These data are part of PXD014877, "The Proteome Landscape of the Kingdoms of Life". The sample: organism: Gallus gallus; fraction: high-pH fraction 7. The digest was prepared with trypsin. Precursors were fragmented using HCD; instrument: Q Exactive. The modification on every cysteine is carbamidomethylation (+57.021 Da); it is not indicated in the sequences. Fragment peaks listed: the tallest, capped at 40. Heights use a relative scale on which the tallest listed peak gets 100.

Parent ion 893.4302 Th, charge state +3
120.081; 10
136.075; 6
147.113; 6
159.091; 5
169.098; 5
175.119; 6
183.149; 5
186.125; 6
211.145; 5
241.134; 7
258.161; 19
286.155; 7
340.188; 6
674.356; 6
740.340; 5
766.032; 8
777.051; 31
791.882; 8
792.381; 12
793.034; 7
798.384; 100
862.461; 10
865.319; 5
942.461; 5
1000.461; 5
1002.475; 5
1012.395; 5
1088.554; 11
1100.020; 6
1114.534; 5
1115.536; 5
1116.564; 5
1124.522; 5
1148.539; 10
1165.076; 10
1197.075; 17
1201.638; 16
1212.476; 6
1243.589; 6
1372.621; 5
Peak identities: y1 +K (147.11), y15 2+ (942.46), y18 2+ +TVD (1100.02), y19 2+ +P (1148.54), y19 3+ (766.03), y20 2+ +P (1197.08), y20 3+ (798.38), b2 +WV (286.16), y20-CH4SO 2+ (1165.08), a2 (258.16), immonium Y (136.08), immonium W (159.09)
Candidates, best first:
#1 WVPPTVDELYYLRPPAEM(ox)DNEK [0.60]
Neutral mass: 2677.269 Da